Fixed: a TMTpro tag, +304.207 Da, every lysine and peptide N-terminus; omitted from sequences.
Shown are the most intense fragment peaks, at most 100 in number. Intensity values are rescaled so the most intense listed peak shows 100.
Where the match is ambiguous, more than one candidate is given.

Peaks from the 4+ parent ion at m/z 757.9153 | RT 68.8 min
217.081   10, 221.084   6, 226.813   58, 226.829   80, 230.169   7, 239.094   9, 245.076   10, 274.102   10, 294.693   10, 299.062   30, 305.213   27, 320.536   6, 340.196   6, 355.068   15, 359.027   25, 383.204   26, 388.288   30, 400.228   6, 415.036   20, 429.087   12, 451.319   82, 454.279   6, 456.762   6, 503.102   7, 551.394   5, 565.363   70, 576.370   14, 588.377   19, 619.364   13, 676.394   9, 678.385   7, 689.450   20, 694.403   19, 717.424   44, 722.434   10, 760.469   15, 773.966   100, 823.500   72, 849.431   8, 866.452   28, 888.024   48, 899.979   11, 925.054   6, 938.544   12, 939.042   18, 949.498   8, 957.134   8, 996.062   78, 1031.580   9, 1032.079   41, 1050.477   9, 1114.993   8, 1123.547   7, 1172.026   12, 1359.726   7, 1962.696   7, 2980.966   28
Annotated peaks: y1 +K = 451.319, y2 +N = 565.363, y3 +E = 694.403, y5 +GD = 866.452, b3 +TGL = 576.370, b4 +L = 689.450, b8 2+ = 619.364, b10 2+ +PV = 717.424, b11 2+ +I = 773.966, b12 2+ +V = 823.500, b13 2+ +E = 888.024, b14 2+ +T = 938.544, b15 2+ +D = 996.062, b16 2+ +A = 1031.580, y3-H2O = 676.394, y5-NH3 = 849.431, y6-H2O = 949.498, int TD = 217.081, int DE = 245.076, int TGD = 274.102, intact tag = 305.213, b14 2+ iso1 = 939.042
Top candidate: TGLLYTQRPVIVETDATGDENK - almost certain, 99%
Calculated monoisotopic mass: 3027.6374 Da | Error: -1.7 ppm | Share of listed intensity explained: 56% | Backbone bonds with an ion: 14 of 21 | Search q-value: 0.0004 | Source protein: Outer membrane protein beta-barrel domain-containing protein (Bd0293, Q6MR08) | Protein positions: 77-98 | Taxon: Bdellovibrio bacteriovorus | Order not shown by the fragments: T1-L3, Y5-R8, P9-V10, G18-D19

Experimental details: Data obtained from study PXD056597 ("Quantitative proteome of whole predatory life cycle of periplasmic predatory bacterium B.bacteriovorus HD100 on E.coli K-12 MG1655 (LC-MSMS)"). Source species: Bdellovibrio bacteriovorus HD100. Sample conditions: strain: HD100 and K-12 MG1655; material: cell pellet; genotype: wild type; medium: Ca/HEPES buffer. Proteins were subjected to digestion with trypsin. Acquisition was done on Orbitrap Fusion Lumos.